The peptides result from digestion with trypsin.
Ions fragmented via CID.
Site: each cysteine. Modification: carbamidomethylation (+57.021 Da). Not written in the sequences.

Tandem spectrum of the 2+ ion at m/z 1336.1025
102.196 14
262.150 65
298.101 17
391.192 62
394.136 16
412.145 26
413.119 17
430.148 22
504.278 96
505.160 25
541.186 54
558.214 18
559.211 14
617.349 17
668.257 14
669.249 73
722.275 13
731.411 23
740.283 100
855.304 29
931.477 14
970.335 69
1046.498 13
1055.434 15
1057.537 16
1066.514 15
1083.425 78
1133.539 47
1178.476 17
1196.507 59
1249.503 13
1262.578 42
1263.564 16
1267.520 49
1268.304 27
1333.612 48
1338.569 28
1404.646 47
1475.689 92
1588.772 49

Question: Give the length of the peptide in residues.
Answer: The peptide has 25 residues.

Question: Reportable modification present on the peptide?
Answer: Yes, as follows: cyclisation to pyroglutamate on the N-terminus.

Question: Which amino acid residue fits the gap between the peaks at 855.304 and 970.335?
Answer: Gap of 115.031 observed, consistent with residue mass 115.027 for aspartate (D).

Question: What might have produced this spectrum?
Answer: (pyro)-QDGQEQADDIIAAAESDAENILESR
Chance of being right: 99%
Other contenders: none in contention

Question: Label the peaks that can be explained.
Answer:
ion	m/z
y2	262.150
y3	391.192
b4-H2O	394.136
b4	412.145
y4	504.278
b5	541.186
y5	617.349
b6	669.249
b7-H2O	722.275
y6	731.411
b7	740.283
b8	855.304
y8	931.477
b9	970.335
y9	1046.498
b10	1083.425
y10	1133.539
b11-H2O	1178.476
b11	1196.507
b12-H2O	1249.503
y11	1262.578
b12	1267.520
y12	1333.612
b13	1338.569
y13	1404.646
y14	1475.689
y15	1588.772

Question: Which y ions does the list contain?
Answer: y2, y3, y4, y5, y6, y8, y9, y10, y11, y12, y13, y14 and y15.

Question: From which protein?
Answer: A-type ATP synthase subunit E (atpE, I3R1C8), residues 23 to 47.

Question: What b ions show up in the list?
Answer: b4, b5, b6, b7, b8, b9, b10, b11, b12 and b13.

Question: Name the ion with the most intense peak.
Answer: The identity of the m/z 740.283 peak is b7: the first 7 residues (QDGQEQA), charge 1+.